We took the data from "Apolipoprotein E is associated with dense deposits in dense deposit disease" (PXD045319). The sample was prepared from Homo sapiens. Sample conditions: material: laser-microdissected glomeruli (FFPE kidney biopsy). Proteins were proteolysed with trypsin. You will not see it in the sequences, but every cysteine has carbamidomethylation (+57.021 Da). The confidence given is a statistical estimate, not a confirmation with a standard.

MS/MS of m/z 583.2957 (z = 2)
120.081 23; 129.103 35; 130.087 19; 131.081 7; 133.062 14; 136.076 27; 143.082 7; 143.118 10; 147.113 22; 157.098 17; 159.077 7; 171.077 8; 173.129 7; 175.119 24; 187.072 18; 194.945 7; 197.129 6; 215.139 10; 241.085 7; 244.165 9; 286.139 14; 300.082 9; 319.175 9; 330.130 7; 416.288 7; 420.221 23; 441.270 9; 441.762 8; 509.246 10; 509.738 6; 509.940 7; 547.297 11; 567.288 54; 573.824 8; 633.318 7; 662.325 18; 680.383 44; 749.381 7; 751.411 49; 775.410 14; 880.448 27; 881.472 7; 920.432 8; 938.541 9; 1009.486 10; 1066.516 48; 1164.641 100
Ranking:
1. VGEEALFTSGR, probability 99%
Molecular formula: C50H80N14O18
Theoretical neutral mass: 1164.5775 Da
Mass error: -0.6 ppm
Matched intensity: 50%
Backbone bonds with an ion: 9 of 10
Source protein: Cingulin-like protein 1 (CGNL1, Q0VF96)
Protein positions: 245-255
Organism: Homo sapiens
Order not fixed by the main ion series: S9-G10
Labelled peaks: {"y5": 567.288, "y7": 751.411, "y10": 1066.516, "y6": 680.383, "a2": 129.103, "y8": 880.448, "y1": 175.119, "imm(F)": 120.081, "y4": 420.221, "int GE": 187.072, "b2": 157.098, "b3": 286.139, "y9": 1009.486, "y3": 319.175, "int EEA": 330.130, "int GE-CO": 159.077}